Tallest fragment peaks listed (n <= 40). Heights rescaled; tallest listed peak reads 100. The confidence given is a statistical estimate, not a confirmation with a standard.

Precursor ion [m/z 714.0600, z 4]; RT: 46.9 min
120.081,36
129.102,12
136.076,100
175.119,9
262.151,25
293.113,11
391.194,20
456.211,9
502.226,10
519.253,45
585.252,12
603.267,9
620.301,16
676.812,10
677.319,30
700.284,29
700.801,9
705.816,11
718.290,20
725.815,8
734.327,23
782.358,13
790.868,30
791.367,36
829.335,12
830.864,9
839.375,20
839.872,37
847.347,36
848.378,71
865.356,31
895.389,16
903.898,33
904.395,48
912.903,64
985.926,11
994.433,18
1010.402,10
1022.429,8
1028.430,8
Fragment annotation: 175.119 [y1], 262.151 [y2], 391.194 [y3], 519.253 [y4], 620.301 [y5], 677.319 [y6], 791.367 [y7], 676.812 [y11++], 734.327 [y12++], 790.868 [y13++], 848.378 [y14++], 912.903 [y15++], 994.433 [y16++], 603.267 [b5], 718.290 [b6], 865.356 [b7], 1028.430 [b8], 502.226 [y4-NH3], 725.815 [y12-NH3++], 782.358 [y13-NH3++], 839.375 [y14-H2O++], 839.872 [y14-NH3++], 903.898 [y15-H2O++], 904.395 [y15-NH3++], 985.926 [y16-NH3++], 456.211 [b4-H2O], 585.252 [b5-H2O], 700.284 [b6-H2O], 847.347 [b7-H2O], 1010.402 [b8-H2O], 1022.429 [b16-H2O++], 293.113 [int YE], 120.081 [immonium F], 136.076 [immonium Y]
Top candidate: ESKEEDFYEDLDRFEENGTQESR via the M+1 peak [90%]
Modifications: none; Molecular formula: C119H174N32O50; Theoretical neutral mass: 2851.2057 Da; Order not fixed by the main ion series: E1-E5, R13-E16

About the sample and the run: The sample material stems from Homo sapiens. Digest: trypsin. For these spectra the fragmentation method was HCD.